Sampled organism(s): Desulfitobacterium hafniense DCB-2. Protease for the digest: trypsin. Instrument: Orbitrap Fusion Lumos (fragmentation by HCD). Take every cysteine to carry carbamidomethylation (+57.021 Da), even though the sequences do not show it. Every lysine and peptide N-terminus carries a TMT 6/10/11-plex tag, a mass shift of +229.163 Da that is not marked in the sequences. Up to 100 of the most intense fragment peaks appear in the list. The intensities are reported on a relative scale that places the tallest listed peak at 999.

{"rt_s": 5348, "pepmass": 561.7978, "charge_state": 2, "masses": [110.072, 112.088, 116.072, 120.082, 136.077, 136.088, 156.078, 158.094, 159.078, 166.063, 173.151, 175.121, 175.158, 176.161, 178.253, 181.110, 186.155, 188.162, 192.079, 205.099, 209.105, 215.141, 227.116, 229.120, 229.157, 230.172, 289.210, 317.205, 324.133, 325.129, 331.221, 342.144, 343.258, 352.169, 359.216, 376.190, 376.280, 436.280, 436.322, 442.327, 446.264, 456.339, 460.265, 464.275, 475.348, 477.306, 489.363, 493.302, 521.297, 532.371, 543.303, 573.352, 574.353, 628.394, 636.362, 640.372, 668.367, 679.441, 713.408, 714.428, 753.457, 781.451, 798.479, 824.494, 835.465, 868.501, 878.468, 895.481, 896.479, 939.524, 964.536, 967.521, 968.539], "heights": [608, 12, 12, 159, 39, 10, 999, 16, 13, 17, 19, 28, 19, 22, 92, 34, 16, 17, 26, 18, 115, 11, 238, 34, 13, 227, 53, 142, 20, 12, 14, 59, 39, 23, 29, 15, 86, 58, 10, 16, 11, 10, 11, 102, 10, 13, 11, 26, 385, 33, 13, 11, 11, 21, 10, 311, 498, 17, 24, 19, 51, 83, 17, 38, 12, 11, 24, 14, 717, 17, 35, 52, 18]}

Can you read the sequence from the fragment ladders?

Precursor: m/z 561.7978; charge: 2+; neutral mass: 1121.581 Da.

Beginning at water plus a proton (19.018), read the y ions from the C-terminus:
y1 156.078: +137.060 = H
y2 227.116: +71.038 = A
y3 342.144: +115.028 = D
Last y ion to MH+: 780.44 = an unassigned stretch

b series, N-terminal residue first, counted from a proton (1.007):
b1 317.205: +316.198 = S with the terminal +229.16
b2 464.275: +147.070 = F
b3 521.297: +57.022 = G
b4 668.367: +147.070 = F
b5 781.451: +113.084 = L/I
b6 896.479: +115.028 = D
b7 967.521: +71.042 = A
From the end of the b ladder to the whole peptide (MH+, less water): 137.06 = H

For the matched peptide, SFGFIDAH, the calculated mass is 1121.571 Da. The steps do not tell L from I, so the letters chosen there are not shown by the ladders.

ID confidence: 99%
Ions assigned:
- H immonium, 110.072
- F immonium, 120.082
- y1, 156.078
- internal FG, 205.099
- y2-H2O, 209.105
- y2, 227.116
- internal ID, 229.120
- intact tag, 230.172
- a1, 289.210
- b1, 317.205
- y3-H2O, 324.133
- y3, 342.144
- internal FGF, 352.169
- internal FID, 376.190
- a2, 436.280
- b2-H2O, 446.264
- b2, 464.275
- a3, 493.302
- b3, 521.297
- a4, 640.372
- b4, 668.367
- a5, 753.457
- b5, 781.451
- b6-H2O, 878.468
- b6, 896.479
- a7, 939.524
- b7, 967.521